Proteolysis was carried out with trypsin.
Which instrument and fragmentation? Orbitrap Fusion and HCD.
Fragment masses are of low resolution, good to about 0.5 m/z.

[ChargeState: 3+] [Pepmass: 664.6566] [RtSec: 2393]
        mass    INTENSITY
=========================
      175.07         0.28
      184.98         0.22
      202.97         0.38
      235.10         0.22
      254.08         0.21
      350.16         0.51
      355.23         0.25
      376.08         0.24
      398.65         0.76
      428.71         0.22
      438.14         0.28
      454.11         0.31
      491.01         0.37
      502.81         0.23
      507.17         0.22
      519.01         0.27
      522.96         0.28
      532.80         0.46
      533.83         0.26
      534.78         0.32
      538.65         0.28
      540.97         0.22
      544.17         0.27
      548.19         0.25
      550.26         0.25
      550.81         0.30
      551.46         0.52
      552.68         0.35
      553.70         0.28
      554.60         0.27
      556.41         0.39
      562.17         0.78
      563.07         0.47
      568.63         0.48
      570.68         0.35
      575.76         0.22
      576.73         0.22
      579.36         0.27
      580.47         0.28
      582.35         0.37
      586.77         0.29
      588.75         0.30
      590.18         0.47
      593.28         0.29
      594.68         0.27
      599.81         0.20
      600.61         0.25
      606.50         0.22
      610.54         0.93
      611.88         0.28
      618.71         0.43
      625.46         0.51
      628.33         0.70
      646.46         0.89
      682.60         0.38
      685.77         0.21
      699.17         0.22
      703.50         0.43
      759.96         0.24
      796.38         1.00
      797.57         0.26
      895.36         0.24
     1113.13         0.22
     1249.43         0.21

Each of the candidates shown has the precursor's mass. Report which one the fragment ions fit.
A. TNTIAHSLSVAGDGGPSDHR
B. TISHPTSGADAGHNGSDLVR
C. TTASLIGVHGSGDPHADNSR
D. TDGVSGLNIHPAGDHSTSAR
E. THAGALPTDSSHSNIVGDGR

(C)

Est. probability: 99%
Fragment assignments:
- y1, 175.07
- b2-H2O, 184.98
- b2, 202.97
- y6++, 350.16
- y3, 376.08
- y7++, 398.65
- y4, 491.01
- y15+++, 507.17
- y5-H2O, 544.17
- y11++, 556.41
- y5, 562.17
- y12++, 625.46
- y6, 699.17
- y14++, 703.50
- y15++, 759.96
- y7, 796.38
- y7 isotope, 797.57
- y18++, 895.36
- y12, 1249.43